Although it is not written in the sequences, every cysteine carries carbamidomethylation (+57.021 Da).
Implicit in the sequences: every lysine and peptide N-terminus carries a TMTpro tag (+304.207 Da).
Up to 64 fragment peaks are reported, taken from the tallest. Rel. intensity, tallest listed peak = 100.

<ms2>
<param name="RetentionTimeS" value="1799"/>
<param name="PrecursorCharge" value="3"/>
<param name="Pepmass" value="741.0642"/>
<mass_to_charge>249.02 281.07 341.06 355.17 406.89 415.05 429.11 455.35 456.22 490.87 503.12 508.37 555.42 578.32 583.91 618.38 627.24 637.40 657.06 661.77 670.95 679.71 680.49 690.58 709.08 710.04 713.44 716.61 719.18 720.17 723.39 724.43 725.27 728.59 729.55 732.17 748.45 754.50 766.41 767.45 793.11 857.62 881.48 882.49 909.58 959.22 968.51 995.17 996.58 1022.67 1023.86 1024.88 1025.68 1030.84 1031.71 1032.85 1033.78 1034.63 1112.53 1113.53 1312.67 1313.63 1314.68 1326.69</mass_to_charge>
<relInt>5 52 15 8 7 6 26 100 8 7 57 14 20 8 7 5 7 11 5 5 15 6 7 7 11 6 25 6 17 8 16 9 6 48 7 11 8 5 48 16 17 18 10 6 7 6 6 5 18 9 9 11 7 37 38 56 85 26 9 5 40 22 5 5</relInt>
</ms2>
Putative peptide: KGN[Deamidated]AEGSSDEEGK
P(correct): 0.98
Mods: deamidation on N3 | Formula: C74[13C]21H156N18[15N]6O35 | Mass error: +0.7 ppm | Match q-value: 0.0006 | Protein: Hepatoma-derived growth factor (HDGF, P51858) | Species: Homo sapiens | Precursor neutral mass: 2220.171 Da
Interpreted peaks:
  508.37 y2
  637.40 y3
  766.41 y4
  881.48 y5
  968.51 y6
  1112.53 y8
  1312.67 y10
  657.06 y10^2+
  909.58 b3
  455.35 b3^2+
  490.87 b4^2+
  555.42 b5^2+
  583.91 b6^2+
  627.24 b7^2+
  670.95 b8^2+
  728.59 b9^2+
  793.11 b10^2+
  857.62 b11^2+
  748.45 y4-18
  618.38 b7-18^2+
  767.45 y4 isotope
  882.49 y5 isotope
  1113.53 y8 isotope
  1313.63 y10 isotope

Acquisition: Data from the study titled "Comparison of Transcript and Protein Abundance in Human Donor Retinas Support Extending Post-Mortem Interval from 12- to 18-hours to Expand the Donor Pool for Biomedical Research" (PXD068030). The biological material was derived from Homo sapiens. Sample details: material: retina (macular punch inferior to fovea); mixed in multiplex: post-mortem interval 12 h and 18 h, 7 donors; fraction: high pH fraction 22% acetonitrile. Enzyme used for proteolysis: trypsin. Recorded with CID fragmentation (instrument: Orbitrap Eclipse). Fragments were measured at unit resolution, so match them within 0.5 m/z.